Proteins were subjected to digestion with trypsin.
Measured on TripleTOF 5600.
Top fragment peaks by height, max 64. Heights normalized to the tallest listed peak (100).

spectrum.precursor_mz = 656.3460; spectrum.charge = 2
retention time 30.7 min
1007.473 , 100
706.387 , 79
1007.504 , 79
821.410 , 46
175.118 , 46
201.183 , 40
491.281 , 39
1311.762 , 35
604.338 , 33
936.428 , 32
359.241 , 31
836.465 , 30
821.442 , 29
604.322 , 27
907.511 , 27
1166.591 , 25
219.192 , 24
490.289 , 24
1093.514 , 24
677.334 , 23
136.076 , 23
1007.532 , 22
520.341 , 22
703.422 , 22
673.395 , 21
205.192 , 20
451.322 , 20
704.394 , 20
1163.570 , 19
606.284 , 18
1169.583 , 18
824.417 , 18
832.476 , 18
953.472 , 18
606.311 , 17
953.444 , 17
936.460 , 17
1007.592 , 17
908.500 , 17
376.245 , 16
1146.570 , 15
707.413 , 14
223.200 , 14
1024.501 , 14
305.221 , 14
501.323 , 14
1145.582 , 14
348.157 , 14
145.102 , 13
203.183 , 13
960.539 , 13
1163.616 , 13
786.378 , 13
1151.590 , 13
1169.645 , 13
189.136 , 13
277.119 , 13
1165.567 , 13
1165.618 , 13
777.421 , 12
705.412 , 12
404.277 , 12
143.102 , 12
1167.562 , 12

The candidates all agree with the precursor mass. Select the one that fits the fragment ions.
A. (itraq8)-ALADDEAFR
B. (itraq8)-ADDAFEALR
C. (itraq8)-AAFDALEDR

B, sequence (itraq8)-ADDAFEALR.

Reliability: 0.99
Assignments:
y1	175.12
int. AFE	348.16
y3	359.24
b1	376.25
b2	491.28
b3	606.31
b4	677.33
y6	706.39
y7	821.41
b5	824.42
y8	936.43
b6	953.44
b7	1024.50